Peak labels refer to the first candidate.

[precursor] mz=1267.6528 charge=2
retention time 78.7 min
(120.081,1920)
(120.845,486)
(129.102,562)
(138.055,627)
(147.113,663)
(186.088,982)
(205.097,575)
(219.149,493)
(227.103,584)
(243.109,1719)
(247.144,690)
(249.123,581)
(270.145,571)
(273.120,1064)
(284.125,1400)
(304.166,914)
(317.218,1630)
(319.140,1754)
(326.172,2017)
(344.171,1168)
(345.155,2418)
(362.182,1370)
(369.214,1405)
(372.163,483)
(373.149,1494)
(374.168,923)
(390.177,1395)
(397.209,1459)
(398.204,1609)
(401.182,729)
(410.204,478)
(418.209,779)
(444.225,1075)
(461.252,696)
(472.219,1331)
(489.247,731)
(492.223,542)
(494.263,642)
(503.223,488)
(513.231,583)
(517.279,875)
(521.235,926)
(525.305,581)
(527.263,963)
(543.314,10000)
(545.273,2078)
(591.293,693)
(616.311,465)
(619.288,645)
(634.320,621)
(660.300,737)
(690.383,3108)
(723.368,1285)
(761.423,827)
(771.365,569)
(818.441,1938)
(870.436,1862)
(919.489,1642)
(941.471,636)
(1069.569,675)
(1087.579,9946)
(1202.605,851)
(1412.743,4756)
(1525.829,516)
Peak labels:
  147.113 y1
  317.218 y3
  543.314 y5
  690.383 y6
  761.423 y7
  818.441 y8
  919.489 y9
  1087.579 y11
  1202.605 y12
  1412.743 y14
  1525.829 y15
  186.088 b2
  243.109 b3
  390.177 b4
  489.247 b5
  129.102 y1-H2O
  525.305 y5-H2O
  1069.569 y11-H2O
  372.163 b4-H2O
  373.149 b4-NH3
  472.219 b5-NH3
  619.288 b6-NH3
  362.182 a4
  461.252 a5
  205.097 int GF
  219.149 int FV-CO
  227.103 int PE
  247.144 int FV
  249.123 int FT
  270.145 int PAT
  273.120 int SGQ
  284.125 int DPA
  304.166 int GFV
  319.140 int NGF
  326.172 int PLD
  374.168 int TSGQ
  397.209 int LDPA
  398.204 int PATGA
  418.209 int NGFV
  494.263 int PLDPA
  545.273 int PATGAF
  120.081 F immonium
Potential peptides:
1) ANGFVFTSGQIPLDPATGAFPEGIK (prob. 98%)
Mods: none
Elemental formula: C117H176N28O35
Precursor mass error: +2.3 ppm
Cleavages seen: 15 of 24
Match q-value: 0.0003
Source protein: Endoribonuclease L-PSP, putative (TDE_2069, Q73KZ8)
Protein positions: 23-47
Species: Treponema denticola
Residues whose order the peaks leave open: A1-N2, F6-Q10, P12-L13, P15-A16, P21-E22, G23-I24

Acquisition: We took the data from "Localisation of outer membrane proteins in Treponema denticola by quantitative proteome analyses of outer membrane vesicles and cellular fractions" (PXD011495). Sample from Treponema denticola ATCC 35405. Sample conditions: strain: ATCC 35405. Digestion protease: trypsin. Recorded with HCD fragmentation (instrument: Q Exactive).